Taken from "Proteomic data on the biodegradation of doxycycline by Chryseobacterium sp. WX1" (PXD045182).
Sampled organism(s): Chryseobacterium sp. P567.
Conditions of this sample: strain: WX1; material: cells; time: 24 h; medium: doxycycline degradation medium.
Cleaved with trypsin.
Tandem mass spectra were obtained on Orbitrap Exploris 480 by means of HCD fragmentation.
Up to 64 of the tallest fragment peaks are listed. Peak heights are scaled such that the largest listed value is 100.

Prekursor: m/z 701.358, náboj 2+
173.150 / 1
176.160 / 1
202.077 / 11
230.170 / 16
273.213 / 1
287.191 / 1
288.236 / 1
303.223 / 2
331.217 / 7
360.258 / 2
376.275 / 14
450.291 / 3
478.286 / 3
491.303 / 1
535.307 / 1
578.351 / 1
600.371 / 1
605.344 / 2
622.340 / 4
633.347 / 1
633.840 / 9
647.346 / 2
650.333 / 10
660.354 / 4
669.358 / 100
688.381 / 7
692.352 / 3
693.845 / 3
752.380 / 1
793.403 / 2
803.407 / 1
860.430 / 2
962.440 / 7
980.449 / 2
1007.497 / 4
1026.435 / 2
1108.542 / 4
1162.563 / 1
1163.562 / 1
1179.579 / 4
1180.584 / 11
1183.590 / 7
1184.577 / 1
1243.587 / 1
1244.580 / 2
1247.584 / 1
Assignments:
376.275,y1
491.303,y2
605.344,y3
752.380,y4
331.217,b1
478.286,b2
535.307,b3
650.333,b4
1026.435,b7
688.381,y4-CH4SO
803.407,y5-CH4SO
860.430,y6-CH4SO
1007.497,y7-CH4SO
962.440,b7-CH4SO
303.223,a1
450.291,a2
622.340,a4
669.358,p-CH4SO++
692.352,p-H2O++
230.170,tag ion
Candidates, best first:
  (+229.16)-TFGDM(+15.99)NDK(+229.16)	0.99
Elemental formula: C54[13C]8H98N12[15N]2O20S
Calculated mass: 1400.7012 Da
Bonds covered: 7 of 7
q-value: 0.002
Observed mass: 1400.701 Da
Cleavage: one end was not made by the enzyme
Residues whose order the peaks leave open: none